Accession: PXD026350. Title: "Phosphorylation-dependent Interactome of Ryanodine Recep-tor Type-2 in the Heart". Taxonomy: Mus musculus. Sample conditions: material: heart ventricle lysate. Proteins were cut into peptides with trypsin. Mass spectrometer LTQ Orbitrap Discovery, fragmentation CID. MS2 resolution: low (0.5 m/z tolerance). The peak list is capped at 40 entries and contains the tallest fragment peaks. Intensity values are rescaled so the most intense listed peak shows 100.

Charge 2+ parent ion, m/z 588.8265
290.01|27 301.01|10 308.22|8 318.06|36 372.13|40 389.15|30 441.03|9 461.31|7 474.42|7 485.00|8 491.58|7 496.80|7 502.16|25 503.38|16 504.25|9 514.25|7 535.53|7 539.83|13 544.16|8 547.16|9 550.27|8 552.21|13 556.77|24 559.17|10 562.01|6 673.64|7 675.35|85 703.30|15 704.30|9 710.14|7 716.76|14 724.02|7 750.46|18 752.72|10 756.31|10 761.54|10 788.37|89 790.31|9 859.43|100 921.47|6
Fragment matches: 675.35: y6 | 788.37: y7 +I | 859.43: y8 +A | 318.06: b2 +[+57.0215]-M[+15.9949]L | 502.16: b4 +AI | 301.01: b2-NH3 | 290.01: a2 | 389.15: y3 or b3
What it could be:
#1 [+57.0215]-M[+15.9949]LAITANTLR - 60%
Neutral mass: 1175.638 Da